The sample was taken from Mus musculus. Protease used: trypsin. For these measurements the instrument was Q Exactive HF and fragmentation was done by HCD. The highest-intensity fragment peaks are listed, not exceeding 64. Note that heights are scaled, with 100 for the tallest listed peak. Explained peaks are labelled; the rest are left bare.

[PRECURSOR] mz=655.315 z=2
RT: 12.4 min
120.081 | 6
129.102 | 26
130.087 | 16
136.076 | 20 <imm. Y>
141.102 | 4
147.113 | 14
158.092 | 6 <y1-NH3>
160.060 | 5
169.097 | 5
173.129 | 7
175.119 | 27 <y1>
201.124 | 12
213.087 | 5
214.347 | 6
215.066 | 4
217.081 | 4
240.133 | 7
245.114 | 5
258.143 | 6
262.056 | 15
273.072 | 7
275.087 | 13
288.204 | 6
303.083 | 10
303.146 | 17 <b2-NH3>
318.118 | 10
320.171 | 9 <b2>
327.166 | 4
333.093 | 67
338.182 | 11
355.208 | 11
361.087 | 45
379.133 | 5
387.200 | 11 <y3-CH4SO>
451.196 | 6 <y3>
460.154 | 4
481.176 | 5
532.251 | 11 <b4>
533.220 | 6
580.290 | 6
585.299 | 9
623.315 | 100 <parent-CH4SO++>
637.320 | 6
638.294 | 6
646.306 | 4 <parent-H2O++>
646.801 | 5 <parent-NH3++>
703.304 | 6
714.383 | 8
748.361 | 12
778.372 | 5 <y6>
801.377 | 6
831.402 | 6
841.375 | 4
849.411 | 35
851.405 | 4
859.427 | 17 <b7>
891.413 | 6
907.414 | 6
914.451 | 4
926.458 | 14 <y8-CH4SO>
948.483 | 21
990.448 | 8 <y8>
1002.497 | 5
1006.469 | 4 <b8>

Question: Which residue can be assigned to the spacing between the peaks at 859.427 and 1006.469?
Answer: The distance between the peaks is 147.042, which fits the residue mass of methionine (M) with oxidation, 147.035.

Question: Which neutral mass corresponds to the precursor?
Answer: Taking the proton mass 1.00728 off the m/z and then multiplying by 2 gives 1308.615 Da.

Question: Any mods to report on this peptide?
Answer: Yes, oxidation on M8.

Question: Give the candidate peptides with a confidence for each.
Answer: YRPDLVDM(+15.99)ER
Match confidence: confident
Alternatives: none close

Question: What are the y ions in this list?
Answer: y1, y3, y6 and y8.